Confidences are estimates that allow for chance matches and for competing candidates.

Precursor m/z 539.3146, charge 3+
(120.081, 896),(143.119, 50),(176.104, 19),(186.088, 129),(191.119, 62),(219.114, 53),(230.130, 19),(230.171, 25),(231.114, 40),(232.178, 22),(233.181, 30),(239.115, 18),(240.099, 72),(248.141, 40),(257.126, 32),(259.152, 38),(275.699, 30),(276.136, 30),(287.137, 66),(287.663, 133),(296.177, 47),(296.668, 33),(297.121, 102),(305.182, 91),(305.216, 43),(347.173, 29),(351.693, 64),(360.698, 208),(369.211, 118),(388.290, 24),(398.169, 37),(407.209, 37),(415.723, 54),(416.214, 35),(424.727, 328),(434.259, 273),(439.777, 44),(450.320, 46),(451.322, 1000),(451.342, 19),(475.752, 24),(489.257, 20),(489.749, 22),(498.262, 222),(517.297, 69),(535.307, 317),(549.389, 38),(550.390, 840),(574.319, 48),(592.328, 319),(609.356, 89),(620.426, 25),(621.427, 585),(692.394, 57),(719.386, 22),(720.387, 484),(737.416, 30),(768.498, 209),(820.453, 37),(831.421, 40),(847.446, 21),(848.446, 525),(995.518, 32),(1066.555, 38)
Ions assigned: y_1 451.322; y_2 550.390; y_2(2+) 275.699; y_3 621.427; y_4 768.498; b_1 434.259; b_2 535.307; b_3 592.328; b_4 720.387; b_5 848.446; b_6 995.518; b_7 1066.555; b_2-18 517.297; b_3-18 574.319; b_5-17 831.421; a_4 692.394; a_5 820.453; int(GQ) 186.088; int(FA-28) 191.119; int(FA) 219.114; int(QF-28) 248.141; int(QQ) 257.126; int(QF) 276.136; int(TGQ) 287.137; int(QFA) 347.173; imm F 120.081; whole tag 305.216
Matches: {"(tmtpro)-ETGQQFAVK(tmtpro)": "99%"}
PTMs: a TMTpro tag on the N-terminus and a TMTpro tag on K9; Precursor mass error: -0.4 ppm; Explained intensity: 74%; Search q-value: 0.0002; Protein match: Peripheral plasma membrane protein CASK (Cask, O70589); Taxon: Mus musculus

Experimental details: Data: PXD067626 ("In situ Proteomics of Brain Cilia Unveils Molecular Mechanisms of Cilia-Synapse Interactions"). This sample is of Mus musculus origin. Proximity biotinylation with an Arl13b-TurboID knock-in mouse was used to map the proteome of primary cilia in brain and compare it with kidney cilia. Streptavidin-enriched biotinylated proteins from TurboID and control tissues were quantified by multiplexed TMTpro proteomics after high-pH fractionation. The sample: extract: streptavidin-enriched biotinylated proteins; fraction: fraction 6. Enzyme used for proteolysis: trypsin. Fragmented using HCD.